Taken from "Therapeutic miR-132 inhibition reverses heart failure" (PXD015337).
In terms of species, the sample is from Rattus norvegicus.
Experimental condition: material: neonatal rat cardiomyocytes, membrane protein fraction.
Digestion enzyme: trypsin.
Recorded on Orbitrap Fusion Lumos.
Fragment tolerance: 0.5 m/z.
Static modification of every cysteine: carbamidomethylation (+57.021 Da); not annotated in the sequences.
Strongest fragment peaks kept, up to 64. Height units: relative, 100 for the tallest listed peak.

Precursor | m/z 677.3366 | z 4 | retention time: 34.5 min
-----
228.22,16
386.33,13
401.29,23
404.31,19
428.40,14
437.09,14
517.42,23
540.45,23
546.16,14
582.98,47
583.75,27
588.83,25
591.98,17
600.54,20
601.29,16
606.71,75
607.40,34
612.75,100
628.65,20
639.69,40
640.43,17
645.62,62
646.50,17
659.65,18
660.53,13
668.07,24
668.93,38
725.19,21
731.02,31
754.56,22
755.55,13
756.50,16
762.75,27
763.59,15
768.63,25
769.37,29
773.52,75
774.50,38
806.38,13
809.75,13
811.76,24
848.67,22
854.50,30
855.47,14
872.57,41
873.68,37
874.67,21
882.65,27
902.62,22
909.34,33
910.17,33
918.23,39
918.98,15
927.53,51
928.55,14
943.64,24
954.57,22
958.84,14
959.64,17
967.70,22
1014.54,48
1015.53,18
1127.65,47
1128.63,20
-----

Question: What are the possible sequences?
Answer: QHDHLEAQKQEYQQAVQQLEQK
ID confidence: confident

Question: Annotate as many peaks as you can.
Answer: y3-H2O (386.33); y3 (404.31); y7 2+ (437.09); y4 (517.42); b13 3+ (546.16); y10 2+ (600.54); b15 3+ (612.75); y5 or b16 3+ (645.62); b18 3+ (731.02); b12 2+ (754.56); y6-NH3 (756.50); b19 3+ (768.63); y6 (773.52); y6 iso1 (774.50); b20 3+ (811.76); y7 (872.57); b14 2+ (882.65); b15 2+ (918.23); y8 (943.64); b8 (959.64); b16 2+ (967.70)

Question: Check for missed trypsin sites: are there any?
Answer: 1, after K9.

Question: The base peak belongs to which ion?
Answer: The signal at m/z 612.75 corresponds to b15 3+, namely the first 15 residues (QHDHLEAQKQEYQQA), charge 3+.

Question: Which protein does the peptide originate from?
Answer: Nucleobindin-2 (Nucb2, Q9JI85), residues 378 to 399.

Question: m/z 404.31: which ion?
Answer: The peak at m/z 404.31 is y3: the last 3 residues (EQK), charge 1+.